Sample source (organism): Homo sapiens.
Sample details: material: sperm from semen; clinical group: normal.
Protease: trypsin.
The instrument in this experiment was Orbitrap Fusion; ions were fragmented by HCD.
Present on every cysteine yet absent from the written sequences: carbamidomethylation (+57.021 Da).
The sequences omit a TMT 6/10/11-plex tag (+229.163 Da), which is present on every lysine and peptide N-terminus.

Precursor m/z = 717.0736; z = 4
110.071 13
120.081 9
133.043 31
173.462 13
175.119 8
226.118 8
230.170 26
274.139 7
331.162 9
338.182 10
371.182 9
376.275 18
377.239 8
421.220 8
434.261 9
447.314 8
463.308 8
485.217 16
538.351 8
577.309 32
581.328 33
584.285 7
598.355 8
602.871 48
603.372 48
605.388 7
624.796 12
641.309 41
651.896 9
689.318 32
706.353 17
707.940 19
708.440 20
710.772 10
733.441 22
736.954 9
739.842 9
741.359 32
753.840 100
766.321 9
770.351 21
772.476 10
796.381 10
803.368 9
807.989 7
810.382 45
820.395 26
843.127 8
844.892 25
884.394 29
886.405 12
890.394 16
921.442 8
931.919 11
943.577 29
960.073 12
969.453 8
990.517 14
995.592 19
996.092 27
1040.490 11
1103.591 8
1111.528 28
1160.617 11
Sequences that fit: {"FGFCPMAAHEEICTTNEGVM(+15.99)YR": "high, 99%"}
Modifications: oxidation on M20
Calculated monoisotopic mass: 2864.2593 Da
Share of listed intensity explained: 56%
Protein match: Fibronectin (FN1, P02751)
Taxon: Homo sapiens
Measured neutral mass: 2864.265 Da
Residues the ladder does not order: P5-M6
Fragment assignments: 753.840 b11++, 810.382 b12++, 641.309 y5+, 581.328 b3+, 741.359 b4+, 577.309 y5-CH4SO+, 689.318 b10++, 133.043 immonium C(cam), 884.394 y7+, 1111.528 b8+, 820.395 b5-H2O+, 230.170 cleaved tag, 770.351 y6+, 706.353 y6-CH4SO+, 890.394 b13++, 485.217 y3+, 110.071 immonium H, 624.796 b9++, 931.919 b14-H2O++, 1040.490 b7+, 338.182 y2+, 120.081 immonium F, 434.261 b2+, 921.442 y8-CH4SO+, 175.119 y1+, 377.239 b1+, 421.220 y3-CH4SO+, 969.453 b6+, 584.285 y4+